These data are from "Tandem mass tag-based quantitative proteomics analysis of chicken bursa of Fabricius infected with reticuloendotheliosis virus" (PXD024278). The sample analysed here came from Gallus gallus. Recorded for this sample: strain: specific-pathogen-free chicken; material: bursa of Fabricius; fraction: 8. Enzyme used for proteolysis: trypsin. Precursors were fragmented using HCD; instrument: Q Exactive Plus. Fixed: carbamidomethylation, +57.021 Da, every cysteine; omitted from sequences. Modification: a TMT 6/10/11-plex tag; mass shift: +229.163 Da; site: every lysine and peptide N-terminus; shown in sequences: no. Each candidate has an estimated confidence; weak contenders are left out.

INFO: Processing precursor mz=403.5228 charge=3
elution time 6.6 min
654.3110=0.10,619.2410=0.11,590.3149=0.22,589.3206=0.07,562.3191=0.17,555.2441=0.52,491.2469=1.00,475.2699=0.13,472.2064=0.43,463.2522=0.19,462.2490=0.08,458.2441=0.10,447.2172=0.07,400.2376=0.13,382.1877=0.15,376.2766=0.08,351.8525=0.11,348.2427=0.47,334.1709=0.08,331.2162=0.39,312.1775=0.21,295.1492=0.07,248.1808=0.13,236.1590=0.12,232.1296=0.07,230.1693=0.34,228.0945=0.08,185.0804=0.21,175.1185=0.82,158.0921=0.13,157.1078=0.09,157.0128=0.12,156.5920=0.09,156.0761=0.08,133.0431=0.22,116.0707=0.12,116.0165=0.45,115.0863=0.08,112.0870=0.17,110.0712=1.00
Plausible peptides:
1. TCVM[+15.9949]CHR (99%)
Chemical formula: C44[13C]4H82N15[15N]O14S3 | Monoisotopic mass: 1207.5463 Da | Intensity explained: 71% | Source protein: Lipoma-preferred partner homolog (LPP, Q5F464) | Location: 493-499 | Species: Gallus gallus | Neutral mass: 1207.547 Da | Specificity: one end was not made by the enzyme | Stretches of unproven order: none
Assigned peaks: 175.1185 [y(1)] | 312.1775 [y(2)] | 156.5920 [y(2)^2] | 472.2064 [y(3)] | 619.2410 [y(4)] | 331.2162 [b(1)] | 491.2469 [b(2)] | 590.3149 [b(3)] | 157.1078 [y(1)-18] | 158.0921 [y(1)-17] | 295.1492 [y(2)-17] | 228.0945 [y(3)-17^2] | 555.2441 [y(4)-64] | 654.3110 [y(5)-64] | 463.2522 [a(2)] | 562.3191 [a(3)] | 382.1877 [p-64^3] | 110.0712 [imm(H)] | 112.0870 [imm(R-17)] | 133.0431 [imm(C(cam))] | 230.1693 [whole tag]